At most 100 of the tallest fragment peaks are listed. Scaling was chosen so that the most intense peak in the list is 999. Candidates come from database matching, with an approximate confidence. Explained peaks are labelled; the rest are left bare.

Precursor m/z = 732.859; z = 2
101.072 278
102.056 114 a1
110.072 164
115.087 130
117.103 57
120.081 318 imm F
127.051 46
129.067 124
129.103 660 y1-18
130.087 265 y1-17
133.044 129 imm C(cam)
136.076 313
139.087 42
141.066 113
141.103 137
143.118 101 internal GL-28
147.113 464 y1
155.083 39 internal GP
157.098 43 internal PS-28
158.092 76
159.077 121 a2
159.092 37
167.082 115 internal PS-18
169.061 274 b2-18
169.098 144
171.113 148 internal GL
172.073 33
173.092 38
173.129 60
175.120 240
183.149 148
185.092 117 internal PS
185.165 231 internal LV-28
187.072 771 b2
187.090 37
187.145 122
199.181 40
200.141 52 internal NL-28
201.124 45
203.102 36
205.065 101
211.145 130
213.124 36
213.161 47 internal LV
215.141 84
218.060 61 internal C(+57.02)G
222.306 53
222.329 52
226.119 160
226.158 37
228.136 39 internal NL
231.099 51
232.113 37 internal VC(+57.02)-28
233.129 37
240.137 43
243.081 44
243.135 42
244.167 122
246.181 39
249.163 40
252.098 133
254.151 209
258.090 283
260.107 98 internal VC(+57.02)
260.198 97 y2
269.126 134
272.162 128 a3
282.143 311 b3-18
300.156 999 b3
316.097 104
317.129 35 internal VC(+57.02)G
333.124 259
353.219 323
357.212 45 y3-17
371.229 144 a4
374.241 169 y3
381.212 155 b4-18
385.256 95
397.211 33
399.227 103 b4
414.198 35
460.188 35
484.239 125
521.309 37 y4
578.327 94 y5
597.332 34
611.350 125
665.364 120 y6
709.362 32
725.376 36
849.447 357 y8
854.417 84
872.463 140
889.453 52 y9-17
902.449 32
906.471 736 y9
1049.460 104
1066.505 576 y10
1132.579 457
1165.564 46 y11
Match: EGLVC(+57.02)GPSSGFNLK
Confidence: 99%
Modified residues: carbamidomethylation on C5 | Calculated monoisotopic mass: 1463.7079 Da | Bond coverage: 11 of 13 | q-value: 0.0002 | Protein: Rhodanese domain-containing protein (SMACR_09686, A0A8S8ZGX2) | Taxon: Sordaria macrospora | Measured neutral mass: 1463.703 Da

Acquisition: Sample organism: Sordaria macrospora. Sample details: material: mycelium, biotin affinity-enriched proteins; medium: Biomalt maize medium. The enzyme used for digestion was trypsin. These spectra were measured on Q Exactive HF. Where isotope peaks gave a fragment's charge, it was converted to its singly charged m/z.